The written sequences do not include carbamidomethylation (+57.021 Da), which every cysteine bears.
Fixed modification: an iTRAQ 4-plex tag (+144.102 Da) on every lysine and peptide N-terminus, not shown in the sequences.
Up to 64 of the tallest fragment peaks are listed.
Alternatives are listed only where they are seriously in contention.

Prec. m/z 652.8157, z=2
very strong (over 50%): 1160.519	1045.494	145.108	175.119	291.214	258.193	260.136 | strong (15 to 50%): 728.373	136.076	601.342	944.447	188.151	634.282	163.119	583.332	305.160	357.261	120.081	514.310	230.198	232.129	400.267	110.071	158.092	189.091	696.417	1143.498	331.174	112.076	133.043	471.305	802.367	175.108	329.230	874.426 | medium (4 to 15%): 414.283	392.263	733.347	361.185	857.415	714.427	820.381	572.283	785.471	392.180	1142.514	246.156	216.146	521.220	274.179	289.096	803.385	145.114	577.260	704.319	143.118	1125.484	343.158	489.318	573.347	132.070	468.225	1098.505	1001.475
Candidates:
  N(deam)TSEGVSYFR: confident
Elemental formula: C54[13C]3H85N14[15N]O20
Monoisotopic mass: 1303.6166 Da
Matched intensity: 41%
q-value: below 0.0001
Neutral mass: 1303.617 Da
Assigned peaks:
y9: 1045.494
intact tag: 145.108
y1: 175.119
b1: 260.136
y6: 728.373
immonium Y: 136.076
y8: 944.447
b5: 634.282
y2-17: 305.160
immonium F: 120.081
y1-17: 158.092
b7-18: 802.367
b6: 733.347
b2: 361.185
y7: 857.415
b7: 820.381
y4: 572.283
b4: 577.260
y3-17: 468.225

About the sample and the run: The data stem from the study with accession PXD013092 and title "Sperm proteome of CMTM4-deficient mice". The biological material was derived from Mus musculus. Sample conditions: material: sperm; itraq mix: Cmtm4 knockout and wild type. Peptides were produced with trypsin as the protease. Acquisition was done on Q Exactive.